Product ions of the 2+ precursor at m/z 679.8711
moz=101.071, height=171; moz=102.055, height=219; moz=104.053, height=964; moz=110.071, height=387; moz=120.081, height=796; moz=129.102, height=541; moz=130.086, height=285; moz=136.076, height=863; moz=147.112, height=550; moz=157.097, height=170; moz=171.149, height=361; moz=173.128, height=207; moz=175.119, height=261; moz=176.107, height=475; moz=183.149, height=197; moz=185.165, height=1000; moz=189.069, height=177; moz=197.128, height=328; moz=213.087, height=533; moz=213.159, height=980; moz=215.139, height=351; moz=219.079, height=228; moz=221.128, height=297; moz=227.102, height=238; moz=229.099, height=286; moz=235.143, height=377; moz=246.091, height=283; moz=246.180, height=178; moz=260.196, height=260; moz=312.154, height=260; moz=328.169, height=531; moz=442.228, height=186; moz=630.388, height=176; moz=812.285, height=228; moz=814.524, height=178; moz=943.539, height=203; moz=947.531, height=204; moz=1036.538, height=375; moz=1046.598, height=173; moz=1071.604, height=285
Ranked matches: {"VGMGAEAIQELLK": "99%"}
Mods: none
Elemental formula: C59H103N15O19S
Calculated mass: 1357.7275 Da
Bonds covered: 5 of 12
Measured neutral mass: 1357.728 Da
Order not shown by the fragments: V1-G2, G4-A5, E6-L11
Ions assigned:
m/z 104.053: imm(M)
m/z 147.112: y1
m/z 129.102: a2
m/z 1071.604: y10
m/z 130.086: y1-17
m/z 246.091: GMG internal
m/z 260.196: y2
m/z 102.055: imm(E)
m/z 943.539: y8
m/z 442.228: EAIQ internal
m/z 101.071: imm(Q)
m/z 157.097: b2

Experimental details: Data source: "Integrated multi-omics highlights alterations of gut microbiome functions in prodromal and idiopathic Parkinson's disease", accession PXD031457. Experimental condition: organism: human gut metagenome; material: feces. The proteins were cleaved with trypsin. Instrument used: Q Exactive HF.